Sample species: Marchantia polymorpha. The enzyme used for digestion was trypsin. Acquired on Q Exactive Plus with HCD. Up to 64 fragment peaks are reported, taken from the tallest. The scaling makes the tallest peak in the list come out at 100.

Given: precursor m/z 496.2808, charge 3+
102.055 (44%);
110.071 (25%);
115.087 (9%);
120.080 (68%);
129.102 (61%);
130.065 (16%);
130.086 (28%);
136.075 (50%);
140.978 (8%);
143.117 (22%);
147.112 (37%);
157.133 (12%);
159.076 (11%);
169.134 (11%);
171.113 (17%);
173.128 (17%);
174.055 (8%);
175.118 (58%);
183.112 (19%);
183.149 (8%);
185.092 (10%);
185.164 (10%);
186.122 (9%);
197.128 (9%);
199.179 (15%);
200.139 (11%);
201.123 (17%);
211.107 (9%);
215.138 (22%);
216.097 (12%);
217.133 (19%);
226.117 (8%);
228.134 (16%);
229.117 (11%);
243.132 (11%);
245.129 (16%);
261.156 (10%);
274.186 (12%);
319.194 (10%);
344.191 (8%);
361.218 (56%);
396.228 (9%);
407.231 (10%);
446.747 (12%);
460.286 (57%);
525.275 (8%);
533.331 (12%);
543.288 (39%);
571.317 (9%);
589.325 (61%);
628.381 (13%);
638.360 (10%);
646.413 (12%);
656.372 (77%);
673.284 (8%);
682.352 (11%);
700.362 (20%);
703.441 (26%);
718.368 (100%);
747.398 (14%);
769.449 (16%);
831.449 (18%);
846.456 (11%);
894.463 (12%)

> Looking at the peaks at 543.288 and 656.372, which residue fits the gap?
The residue matching the gap of 113.084 is leucine or isoleucine (L/I), residue mass 113.084.

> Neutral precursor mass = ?
In daltons, 1485.821, from (m/z − 1.00728) × 3.

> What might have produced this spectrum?
KNTAAGLLEEVSVR
Confidence: confident, 99%

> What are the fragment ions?
102.055 immonium E
143.117 internal GL-28
171.113 internal GL
175.118 y1
201.123 internal EV-28
211.107 internal EV-18
215.138 internal LE-28
216.097 internal NT
226.117 b2-17
229.117 internal EV
243.132 internal LE
274.186 y2
344.191 b3
361.218 y3
407.231 y7-18^2+
460.286 y4
525.275 b6-18
543.288 b6
571.317 y5-18
589.325 y5
638.360 b7-18
656.372 b7
700.362 y6-18
718.368 y6
769.449 b8
831.449 y7

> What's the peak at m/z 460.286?
The m/z 460.286 peak is y4, meaning the last 4 residues (VSVR), charge 1+.

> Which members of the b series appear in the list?
b3, b6, b7 and b8.

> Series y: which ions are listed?
y1, y2, y3, y4, y5, y6 and y7.

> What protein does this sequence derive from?
Nuclear pore complex protein NUP1 (Mp_3g05990, A0AAF6AXW0), residues 637 to 650; the same sequence is also encoded elsewhere (other genes: 1).